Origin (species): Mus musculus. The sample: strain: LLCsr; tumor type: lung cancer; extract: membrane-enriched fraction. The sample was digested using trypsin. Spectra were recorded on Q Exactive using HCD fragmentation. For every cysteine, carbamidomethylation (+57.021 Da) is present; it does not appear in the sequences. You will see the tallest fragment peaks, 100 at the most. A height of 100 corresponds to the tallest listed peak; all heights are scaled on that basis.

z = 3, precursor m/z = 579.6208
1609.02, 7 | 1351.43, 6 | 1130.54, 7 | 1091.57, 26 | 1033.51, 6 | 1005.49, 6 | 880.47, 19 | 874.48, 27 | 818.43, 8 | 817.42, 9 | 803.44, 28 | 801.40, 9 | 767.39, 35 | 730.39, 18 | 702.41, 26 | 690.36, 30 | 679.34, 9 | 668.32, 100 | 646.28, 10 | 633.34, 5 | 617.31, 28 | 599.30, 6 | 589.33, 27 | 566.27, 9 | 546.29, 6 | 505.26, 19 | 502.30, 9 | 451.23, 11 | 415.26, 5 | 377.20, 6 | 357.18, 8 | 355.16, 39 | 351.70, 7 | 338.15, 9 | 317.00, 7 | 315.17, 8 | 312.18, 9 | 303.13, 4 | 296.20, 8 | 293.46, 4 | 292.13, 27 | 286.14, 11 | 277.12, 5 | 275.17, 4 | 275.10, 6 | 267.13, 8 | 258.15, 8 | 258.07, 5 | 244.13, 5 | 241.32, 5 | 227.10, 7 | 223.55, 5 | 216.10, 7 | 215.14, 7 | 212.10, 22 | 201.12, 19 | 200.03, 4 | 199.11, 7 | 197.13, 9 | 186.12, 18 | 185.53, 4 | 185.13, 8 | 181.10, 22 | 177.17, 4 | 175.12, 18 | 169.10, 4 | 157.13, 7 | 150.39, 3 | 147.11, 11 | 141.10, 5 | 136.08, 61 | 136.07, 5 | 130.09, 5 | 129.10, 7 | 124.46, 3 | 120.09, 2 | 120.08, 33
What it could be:
1. YQPEQPNLVYQMAR	near certain, 99%
Mods: none; Molecular formula: C77H117N21O23S; Calculated monoisotopic mass: 1735.8352 Da; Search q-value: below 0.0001; Protein's organism: Mus musculus; Order not shown by the fragments: Y1-Q2, P3-Q5, P6-N7, M12-A13
Peak identities: 136.08 = Y immonium, 175.12 = y(1), 275.10 = b(2)-NH3, 292.13 = b(2), 355.16 = int QPE, 377.20 = y(3), 505.26 = y(4), 546.29 = y(9)(2+), 646.28 = b(5), 668.32 = y(5), 767.39 = y(6), 880.47 = y(7), 1091.57 = y(9)